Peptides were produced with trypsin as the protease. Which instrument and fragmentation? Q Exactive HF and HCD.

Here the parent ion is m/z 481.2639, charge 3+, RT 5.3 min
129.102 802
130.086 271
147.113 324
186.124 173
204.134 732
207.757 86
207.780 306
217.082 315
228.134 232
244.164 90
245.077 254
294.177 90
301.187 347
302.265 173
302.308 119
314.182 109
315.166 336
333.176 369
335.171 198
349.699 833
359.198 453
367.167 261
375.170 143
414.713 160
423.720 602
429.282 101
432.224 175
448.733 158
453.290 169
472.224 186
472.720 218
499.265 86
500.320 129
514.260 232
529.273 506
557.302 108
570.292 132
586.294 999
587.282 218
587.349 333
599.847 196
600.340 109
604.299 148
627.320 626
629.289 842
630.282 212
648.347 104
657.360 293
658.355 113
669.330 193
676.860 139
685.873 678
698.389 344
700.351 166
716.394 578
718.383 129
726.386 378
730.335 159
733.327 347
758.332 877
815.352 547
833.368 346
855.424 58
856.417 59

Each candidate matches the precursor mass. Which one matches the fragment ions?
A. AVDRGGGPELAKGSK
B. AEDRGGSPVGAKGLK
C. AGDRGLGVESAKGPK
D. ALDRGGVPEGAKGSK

C fits best.

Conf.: 0.99
Peak assignments:
129.102: y1-H2O
130.086: y1-NH3
147.113: y1
228.134: internal GLG
244.164: y2
294.177: y6^2
301.187: y3
349.699: y7-H2O^2
429.282: y4
500.320: y5
570.292: b6
587.349: y6
599.847: y12^2
627.320: b7
648.347: b14^2
657.360: y13^2
676.860: y14-H2O^2
685.873: y14^2
698.389: y7-H2O
716.394: y7
726.386: b8
855.424: b9